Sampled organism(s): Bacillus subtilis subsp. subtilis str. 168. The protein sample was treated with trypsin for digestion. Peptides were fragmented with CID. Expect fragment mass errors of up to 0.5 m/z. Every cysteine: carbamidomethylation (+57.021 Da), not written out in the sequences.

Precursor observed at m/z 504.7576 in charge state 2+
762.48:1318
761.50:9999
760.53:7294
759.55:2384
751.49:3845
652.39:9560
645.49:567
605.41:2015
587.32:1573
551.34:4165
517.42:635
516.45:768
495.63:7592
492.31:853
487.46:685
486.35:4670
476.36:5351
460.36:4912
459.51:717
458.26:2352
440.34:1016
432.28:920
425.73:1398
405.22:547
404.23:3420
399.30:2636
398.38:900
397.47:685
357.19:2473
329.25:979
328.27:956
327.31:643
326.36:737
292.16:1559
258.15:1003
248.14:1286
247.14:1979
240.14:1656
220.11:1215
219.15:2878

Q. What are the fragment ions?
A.
| m/z | ion |
|---|---|
| 404.23 | y(4) |
| 551.34 | y(5) +F |
| 652.39 | y(6) +T |
| 751.49 | y(7) +V |
| 425.73 | y(8)++ +V |
| 476.36 | y(9)++ +T |
| 258.15 | b(3) +GTV |
| 357.19 | b(4) +V |
| 458.26 | b(5) +T |
| 605.41 | b(6) +F |
| 240.14 | b(3)-H2O |
| 440.34 | b(5)-H2O |
| 587.32 | b(6)-H2O |
| 645.49 | b(7)-NH3 |
| 329.25 | a(4) or y(3)-H2O |
| 495.63 | precursor-H2O++ |
| 405.22 | y(4) 13C |

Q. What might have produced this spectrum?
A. GTVVTFGDGR (confidence 99%)

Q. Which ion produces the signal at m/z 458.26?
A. The annotation at m/z 458.26 is b(5), which stands for the first 5 residues (GTVVT), charge 1+.

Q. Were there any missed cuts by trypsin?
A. There are none.

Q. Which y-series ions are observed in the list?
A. y4, y5, y6, y7, y8 and y9.

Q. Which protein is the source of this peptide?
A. S-adenosylmethionine:tRNA ribosyltransferase-isomerase (queA, O32054), residues 105 to 114.